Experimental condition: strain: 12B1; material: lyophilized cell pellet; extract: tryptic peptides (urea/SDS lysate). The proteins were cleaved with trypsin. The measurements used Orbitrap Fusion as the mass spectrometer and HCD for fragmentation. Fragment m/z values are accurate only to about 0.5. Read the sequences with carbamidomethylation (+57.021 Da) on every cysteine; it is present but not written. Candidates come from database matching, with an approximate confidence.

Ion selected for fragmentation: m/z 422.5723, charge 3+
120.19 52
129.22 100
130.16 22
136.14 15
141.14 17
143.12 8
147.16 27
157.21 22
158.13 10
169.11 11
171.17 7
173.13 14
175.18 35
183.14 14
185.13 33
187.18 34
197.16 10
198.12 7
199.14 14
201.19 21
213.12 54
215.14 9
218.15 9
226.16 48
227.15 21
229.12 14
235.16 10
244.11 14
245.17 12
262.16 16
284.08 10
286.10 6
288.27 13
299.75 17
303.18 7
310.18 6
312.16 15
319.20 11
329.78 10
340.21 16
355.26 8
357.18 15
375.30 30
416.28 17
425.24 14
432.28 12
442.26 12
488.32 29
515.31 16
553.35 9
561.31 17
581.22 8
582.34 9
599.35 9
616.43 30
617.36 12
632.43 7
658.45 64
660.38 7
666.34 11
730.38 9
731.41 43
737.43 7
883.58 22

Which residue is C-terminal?
Lysine (K)

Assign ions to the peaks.
147.16 (y1 +K) | 218.15 (y2 +A) | 319.20 (y3 +T) | 432.28 (y4 +L) | 561.31 (y5 +E) | 658.45 (y6 +P) | 329.78 (y6^2+) | 883.58 (y8 +PK) | 442.26 (y8^2+) | 169.11 (b2 +AP) | 284.08 (b3 +D) | 129.22 (y1-H2O) | 201.19 (y2-NH3) | 141.14 (a2) | 355.26 (a4)

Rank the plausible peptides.
APDVPKPELTAK
Conf.: near certain, 99%
Could also be: -

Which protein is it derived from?
NAC-A/B domain-containing protein (AB1Y20_015259, A0AB34JX86), residues 119 to 130.